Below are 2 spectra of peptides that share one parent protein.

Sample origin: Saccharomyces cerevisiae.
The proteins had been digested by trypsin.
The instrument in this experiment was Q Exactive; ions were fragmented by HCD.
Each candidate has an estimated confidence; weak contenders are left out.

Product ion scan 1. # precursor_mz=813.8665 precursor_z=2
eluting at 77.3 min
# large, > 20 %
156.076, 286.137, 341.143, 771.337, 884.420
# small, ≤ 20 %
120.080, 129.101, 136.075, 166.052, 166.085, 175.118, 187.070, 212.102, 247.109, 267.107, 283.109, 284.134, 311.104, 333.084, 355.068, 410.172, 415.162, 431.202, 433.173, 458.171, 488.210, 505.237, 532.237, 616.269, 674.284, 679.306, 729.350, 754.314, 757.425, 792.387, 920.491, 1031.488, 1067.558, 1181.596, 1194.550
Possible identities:
1. GEVM[Oxidation]YFLPNEFQH [secure, 99%]
Ion assignments: imm(F) 120.080, imm(Y) 136.075, y1 156.076, b2 187.070, PN internal 212.102, VM[Oxidation] internal 247.109, y2-NH3 267.107, M[Oxidation]Y-CO internal 283.109, y2 284.134, b3 286.137, M[Oxidation]Y internal 311.104, PNE internal 341.143, VM[Oxidation]Y internal 410.172, b4-H2O 415.162, y3 431.202, b4 433.173, M[Oxidation]YF internal 458.171, PNEF internal 488.210, b5-CH4SO 532.237, PNEFQ internal 616.269, y5 674.284, b6-CH4SO 679.306, y6-NH3 754.314, y6 771.337, b7-CH4SO 792.387, y7 884.420, y8 1031.488, y9 1194.550

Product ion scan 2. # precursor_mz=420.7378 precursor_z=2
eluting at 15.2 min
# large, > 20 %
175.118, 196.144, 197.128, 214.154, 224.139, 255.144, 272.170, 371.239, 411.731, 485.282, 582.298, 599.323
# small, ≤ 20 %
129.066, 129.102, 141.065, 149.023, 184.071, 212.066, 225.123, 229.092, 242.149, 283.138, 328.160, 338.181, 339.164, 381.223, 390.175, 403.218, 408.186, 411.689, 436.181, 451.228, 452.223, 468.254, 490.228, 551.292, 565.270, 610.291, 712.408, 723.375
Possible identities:
1. QLNNVPR [secure, 99%]
Ion assignments: y1 175.118, VP internal 197.128, a2 214.154, b2-H2O 224.139, b2-NH3 225.123, NN internal 229.092, b2 242.149, y2-NH3 255.144, y2 272.170, NNV internal 328.160, b3-H2O 338.181, b3-NH3 339.164, y3 371.239, parent-H2O++ 411.731, b4-H2O 452.223, y4-NH3 468.254, y4 485.282, b5-H2O 551.292, y5-NH3 582.298, y5 599.323, y6 712.408

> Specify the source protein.
Dolichyl-diphosphooligosaccharide--protein glycosyltransferase subunit 3 (OST3, P48439).

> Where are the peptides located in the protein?
QLNNVPR (128-134), GEVMYFLPNEFQH (252-264).

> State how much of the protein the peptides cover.
Covered: 20 of 350 residues = 6%.